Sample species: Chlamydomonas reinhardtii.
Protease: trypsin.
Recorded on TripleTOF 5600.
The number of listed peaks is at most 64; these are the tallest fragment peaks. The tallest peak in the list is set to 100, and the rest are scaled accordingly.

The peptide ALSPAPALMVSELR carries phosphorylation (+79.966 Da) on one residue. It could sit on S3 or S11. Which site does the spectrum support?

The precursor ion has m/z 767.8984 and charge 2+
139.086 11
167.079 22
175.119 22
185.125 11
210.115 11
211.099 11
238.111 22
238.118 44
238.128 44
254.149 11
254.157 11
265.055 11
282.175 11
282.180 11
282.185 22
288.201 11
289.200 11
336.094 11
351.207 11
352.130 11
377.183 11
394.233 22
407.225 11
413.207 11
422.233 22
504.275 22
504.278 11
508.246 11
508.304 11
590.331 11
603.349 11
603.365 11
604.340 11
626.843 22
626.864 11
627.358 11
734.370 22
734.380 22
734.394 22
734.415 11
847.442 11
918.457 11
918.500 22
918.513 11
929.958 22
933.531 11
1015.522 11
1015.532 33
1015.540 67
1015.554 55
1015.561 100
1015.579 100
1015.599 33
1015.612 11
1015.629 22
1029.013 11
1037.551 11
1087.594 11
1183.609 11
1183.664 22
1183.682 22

Assigned site S3: ALS(+79.97)PAPALMVSELR. Compatible with y6 at 734.380, y9 at 1015.561 and y11 at 1183.664: S3. Not compatible: S11.

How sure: high
Explained peaks: 175.119 y1; 254.149 b3-H3PO4; 282.180 internal PAL; 288.201 y2; 336.094 internal S(+79.97)PA; 351.207 b4-H3PO4; 352.130 b3; 422.233 b5-H3PO4; 504.278 y4; 590.331 b7-H3PO4; 603.349 y5; 626.843 y12-H3PO4²⁺; 734.380 y6; 918.513 y8; 933.531 b10-H3PO4; 1015.561 y9; 1183.664 y11